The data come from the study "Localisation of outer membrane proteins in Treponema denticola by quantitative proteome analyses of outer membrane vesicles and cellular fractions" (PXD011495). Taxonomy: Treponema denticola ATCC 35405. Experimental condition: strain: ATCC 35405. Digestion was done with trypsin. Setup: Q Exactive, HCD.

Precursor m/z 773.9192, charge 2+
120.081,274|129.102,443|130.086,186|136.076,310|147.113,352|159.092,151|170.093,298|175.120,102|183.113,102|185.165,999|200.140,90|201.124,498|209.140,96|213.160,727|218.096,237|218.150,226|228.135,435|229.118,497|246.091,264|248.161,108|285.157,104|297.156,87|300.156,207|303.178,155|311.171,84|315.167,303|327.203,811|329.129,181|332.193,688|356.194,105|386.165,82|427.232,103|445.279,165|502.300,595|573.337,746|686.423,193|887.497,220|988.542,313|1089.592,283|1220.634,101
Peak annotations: y1 +K 147.113, y2 +A 218.150, y3 +N 332.193, y4 +I 445.279, y5 +G 502.300, y6 +A 573.337, y7 +I 686.423, y9 +NS 887.497, y10 +T 988.542, y11 +T 1089.592, y12 +M 1220.634, b2 +VL 213.160, b3 +N 327.203, y1-H2O 129.102, y1-NH3 130.086, y2-H2O 200.140, y2-NH3 201.124, y3-NH3 315.167, a2 185.165, int NM-CO 218.096, int LN 228.135, int NM 246.091, int GIN 285.157, int AGIN 356.194
Peptide matches:
1. VLNMTTNSIAGINAK - very strong, 99%
Modified residues: none
Matched intensity: 76%
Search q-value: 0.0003
Protein: Lipoprotein (TDE_2164, Q73KQ3)
Protein positions: 84-98
Protein's organism: Treponema denticola
Neutral mass: 1545.824 Da
Stretches of unproven order: V1-L2, N7-S8